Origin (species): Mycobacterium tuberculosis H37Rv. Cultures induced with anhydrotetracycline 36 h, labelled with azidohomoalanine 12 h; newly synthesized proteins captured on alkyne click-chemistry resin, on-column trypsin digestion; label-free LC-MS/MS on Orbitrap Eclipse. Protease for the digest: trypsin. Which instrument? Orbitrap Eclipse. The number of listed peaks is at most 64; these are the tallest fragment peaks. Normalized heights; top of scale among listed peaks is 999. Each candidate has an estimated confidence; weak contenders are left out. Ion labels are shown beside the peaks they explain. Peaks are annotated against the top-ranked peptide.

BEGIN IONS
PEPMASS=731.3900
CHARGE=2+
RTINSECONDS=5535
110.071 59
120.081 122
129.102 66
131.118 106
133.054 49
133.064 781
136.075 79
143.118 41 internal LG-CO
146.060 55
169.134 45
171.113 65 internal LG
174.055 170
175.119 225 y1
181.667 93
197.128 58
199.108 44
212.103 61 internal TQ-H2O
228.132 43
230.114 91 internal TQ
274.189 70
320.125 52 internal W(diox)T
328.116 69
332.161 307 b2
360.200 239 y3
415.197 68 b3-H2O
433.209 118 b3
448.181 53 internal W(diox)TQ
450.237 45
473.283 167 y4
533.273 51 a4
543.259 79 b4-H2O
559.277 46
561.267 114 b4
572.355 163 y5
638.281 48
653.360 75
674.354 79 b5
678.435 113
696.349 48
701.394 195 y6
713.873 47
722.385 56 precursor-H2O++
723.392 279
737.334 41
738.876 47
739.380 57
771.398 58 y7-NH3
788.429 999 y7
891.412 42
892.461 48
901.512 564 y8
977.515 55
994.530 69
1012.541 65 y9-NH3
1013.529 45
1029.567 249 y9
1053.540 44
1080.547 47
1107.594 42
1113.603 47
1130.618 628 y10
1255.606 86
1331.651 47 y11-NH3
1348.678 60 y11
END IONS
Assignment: IW(diox)TQISEVLGQR
Confidence: fairly confident, 90%
Monoisotopic mass: 1460.7623 Da; Protein: Probable iron-sulfur-binding reductase (Rv0338c, O33268)